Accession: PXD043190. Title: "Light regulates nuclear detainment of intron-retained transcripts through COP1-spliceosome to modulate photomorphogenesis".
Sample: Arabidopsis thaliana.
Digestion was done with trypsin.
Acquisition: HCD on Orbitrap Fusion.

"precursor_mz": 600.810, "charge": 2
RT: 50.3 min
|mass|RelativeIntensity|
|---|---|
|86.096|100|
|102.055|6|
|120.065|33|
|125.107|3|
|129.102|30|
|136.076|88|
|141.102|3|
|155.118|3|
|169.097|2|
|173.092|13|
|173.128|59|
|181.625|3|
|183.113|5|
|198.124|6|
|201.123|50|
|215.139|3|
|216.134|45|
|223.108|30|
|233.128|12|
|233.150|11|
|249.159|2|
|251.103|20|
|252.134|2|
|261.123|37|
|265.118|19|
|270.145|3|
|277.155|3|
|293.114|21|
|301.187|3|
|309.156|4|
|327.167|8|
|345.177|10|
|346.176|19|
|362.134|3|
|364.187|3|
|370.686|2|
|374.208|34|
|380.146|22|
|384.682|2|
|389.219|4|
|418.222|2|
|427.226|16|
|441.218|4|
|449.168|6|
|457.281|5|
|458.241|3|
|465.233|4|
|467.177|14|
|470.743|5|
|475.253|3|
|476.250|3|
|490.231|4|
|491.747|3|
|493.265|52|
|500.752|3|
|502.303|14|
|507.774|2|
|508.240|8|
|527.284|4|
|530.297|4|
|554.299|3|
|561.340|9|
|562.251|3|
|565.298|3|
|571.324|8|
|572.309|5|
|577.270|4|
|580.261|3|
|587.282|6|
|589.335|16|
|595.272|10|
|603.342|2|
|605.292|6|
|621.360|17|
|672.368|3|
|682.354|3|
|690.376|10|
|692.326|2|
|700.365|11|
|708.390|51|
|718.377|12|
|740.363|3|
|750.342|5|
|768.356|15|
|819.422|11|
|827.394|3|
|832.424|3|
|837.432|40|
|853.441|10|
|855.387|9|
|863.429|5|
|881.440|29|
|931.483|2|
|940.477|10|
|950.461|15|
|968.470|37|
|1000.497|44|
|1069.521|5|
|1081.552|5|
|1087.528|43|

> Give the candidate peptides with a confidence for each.
1. ISYESKPYIT: 99%

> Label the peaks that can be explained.
120.065 = y_1 | 233.150 = y_2 | 493.265 = y_4 | 621.360 = y_5 | 708.390 = y_6 | 837.432 = y_7 | 1000.497 = y_8 | 500.752 = y_8++ | 1087.528 = y_9 | 201.123 = b_2 | 364.187 = b_3 | 580.261 = b_5 | 968.470 = b_8 | 1081.552 = b_9 | 102.055 = y_1-H2O | 215.139 = y_2-H2O | 475.253 = y_4-H2O | 690.376 = y_6-H2O | 819.422 = y_7-H2O | 491.747 = y_8-H2O++ | 1069.521 = y_9-H2O | 183.113 = b_2-H2O | 346.176 = b_3-H2O | 562.251 = b_5-H2O | 950.461 = b_8-H2O | 173.128 = a_2 | 940.477 = a_8 | 198.124 = internal SK-H2O | 216.134 = internal SK | 223.108 = internal SY-CO | 233.128 = internal PY-CO | 249.159 = internal YI-CO | 251.103 = internal SY | 261.123 = internal PY | 265.118 = internal YE-CO | 277.155 = internal YI | 293.114 = internal YE | 327.167 = internal ESK-H2O | 345.177 = internal ESK | 362.134 = internal SYE-H2O | 374.208 = internal PYI | 380.146 = internal SYE | 389.219 = internal KPY | 467.177 = internal SYES | 476.250 = internal SKPY | 502.303 = internal KPYI | 508.240 = internal YESK | 86.096 = imm. L/I | 136.076 = imm. Y